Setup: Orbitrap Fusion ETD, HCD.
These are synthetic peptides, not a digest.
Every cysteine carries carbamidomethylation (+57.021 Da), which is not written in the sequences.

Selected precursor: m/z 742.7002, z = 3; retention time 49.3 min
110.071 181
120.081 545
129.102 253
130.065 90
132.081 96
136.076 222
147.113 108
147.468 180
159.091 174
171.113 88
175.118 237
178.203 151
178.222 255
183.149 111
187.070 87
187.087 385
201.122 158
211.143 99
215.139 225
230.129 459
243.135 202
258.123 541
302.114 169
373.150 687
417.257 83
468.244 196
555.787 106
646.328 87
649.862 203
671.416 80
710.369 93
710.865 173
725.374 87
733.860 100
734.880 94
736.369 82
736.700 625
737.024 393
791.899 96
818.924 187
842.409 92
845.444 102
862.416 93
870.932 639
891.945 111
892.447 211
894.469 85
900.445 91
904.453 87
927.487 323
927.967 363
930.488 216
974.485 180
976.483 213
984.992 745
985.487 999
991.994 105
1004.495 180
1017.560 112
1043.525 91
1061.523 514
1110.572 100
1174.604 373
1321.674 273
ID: AWDLGTNFFLSEDDVVNKR
Posterior probability: 99%
Chemical formula: C100H148N26O32
Precursor mass error: +1.6 ppm
Share of listed intensity explained: 61%
Backbone bonds with an ion: 13 of 18
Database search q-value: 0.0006
Specificity: one end was not made by the enzyme
Ion assignments: 120.081 is immonium F; 159.091 is immonium W; 171.113 is int LG; 175.118 is y1; 201.122 is int LS; 230.129 is a2; 258.123 is b2; 302.114 is int WD; 373.150 is b3; 417.257 is y3; 734.880 is y12 2+; 736.700 is precursor-H2O 3+; 737.024 is precursor-NH3 3+; 791.899 is y13 2+; 842.409 is y14 2+; 845.444 is y7; 862.416 is y15-NH3 2+; 870.932 is y15 2+; 927.487 is y16 2+; 974.485 is y8; 976.483 is y17-NH3 2+; 984.992 is y17 2+; 985.487 is y17 2+ isotope; 1043.525 is y9-H2O; 1061.523 is y9; 1174.604 is y10; 1321.674 is y11